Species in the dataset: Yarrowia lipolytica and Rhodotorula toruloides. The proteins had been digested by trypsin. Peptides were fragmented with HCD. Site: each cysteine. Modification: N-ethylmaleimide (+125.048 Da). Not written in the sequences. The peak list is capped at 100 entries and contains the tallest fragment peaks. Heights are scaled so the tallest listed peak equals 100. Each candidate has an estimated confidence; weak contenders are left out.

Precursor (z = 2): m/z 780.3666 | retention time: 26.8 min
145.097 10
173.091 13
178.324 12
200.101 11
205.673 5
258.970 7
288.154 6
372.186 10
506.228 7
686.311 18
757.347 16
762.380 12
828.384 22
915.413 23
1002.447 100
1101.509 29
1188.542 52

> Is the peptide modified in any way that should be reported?
No reportable modification.

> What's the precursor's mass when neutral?
M = (m/z − 1.00728) × 2 = 1558.719 Da.

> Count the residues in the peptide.
Residue count: 16.

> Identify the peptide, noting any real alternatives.
- TAAQSVSSAASSSSYR: firm

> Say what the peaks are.
686.31 y6 | 757.35 y7 | 828.38 y8 | 915.41 y9 | 1002.45 y10 | 1101.51 y11 | 1188.54 y12 | 173.09 b2 | 372.19 b4 | 145.10 a2 | 200.10 int(AQ)

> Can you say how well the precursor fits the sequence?
The calculated value is m/z 780.3684, and the resulting error is -2.4 ppm.